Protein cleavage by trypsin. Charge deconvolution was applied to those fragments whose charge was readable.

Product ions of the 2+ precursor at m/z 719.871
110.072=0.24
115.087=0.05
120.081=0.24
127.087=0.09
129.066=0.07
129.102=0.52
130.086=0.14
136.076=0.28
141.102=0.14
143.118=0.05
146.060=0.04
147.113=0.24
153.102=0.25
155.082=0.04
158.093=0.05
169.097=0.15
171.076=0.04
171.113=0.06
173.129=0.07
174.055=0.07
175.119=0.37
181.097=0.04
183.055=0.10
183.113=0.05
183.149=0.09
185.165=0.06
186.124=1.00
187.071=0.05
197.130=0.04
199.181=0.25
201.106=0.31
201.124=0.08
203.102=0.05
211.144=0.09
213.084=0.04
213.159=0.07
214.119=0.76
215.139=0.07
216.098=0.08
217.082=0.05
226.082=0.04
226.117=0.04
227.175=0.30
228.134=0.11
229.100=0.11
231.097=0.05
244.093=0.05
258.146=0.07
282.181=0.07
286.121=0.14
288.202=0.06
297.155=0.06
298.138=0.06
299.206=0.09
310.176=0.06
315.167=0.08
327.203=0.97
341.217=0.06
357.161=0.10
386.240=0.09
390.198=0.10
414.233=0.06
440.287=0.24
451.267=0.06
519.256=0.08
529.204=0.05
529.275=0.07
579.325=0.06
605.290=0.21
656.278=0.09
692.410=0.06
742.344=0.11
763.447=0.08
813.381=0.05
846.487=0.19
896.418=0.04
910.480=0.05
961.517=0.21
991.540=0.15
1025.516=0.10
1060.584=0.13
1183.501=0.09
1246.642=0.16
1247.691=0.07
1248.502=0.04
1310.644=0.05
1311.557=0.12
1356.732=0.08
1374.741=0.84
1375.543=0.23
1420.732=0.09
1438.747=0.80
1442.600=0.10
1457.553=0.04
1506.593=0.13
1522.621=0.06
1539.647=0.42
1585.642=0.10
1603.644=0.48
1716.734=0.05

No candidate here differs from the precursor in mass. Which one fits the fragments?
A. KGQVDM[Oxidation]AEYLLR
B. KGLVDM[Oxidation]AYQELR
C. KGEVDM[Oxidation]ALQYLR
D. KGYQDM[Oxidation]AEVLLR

KGEVDM[Oxidation]ALQYLR, option C.

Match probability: 99%
Explained peaks:
mz,ion
175.119,y1
288.202,y2
451.267,y3
579.325,y4
692.410,y5
763.447,y6
910.480,y7
1025.516,y8
1310.644,y11
186.124,b2
315.167,b3
414.233,b4
158.093,y1-NH3
846.487,y7-CH4SO
961.517,y8-CH4SO
1060.584,y9-CH4SO
1246.642,y11-CH4SO
169.097,b2-NH3
297.155,b3-H2O
298.138,b3-NH3
386.240,a4
136.076,Y immonium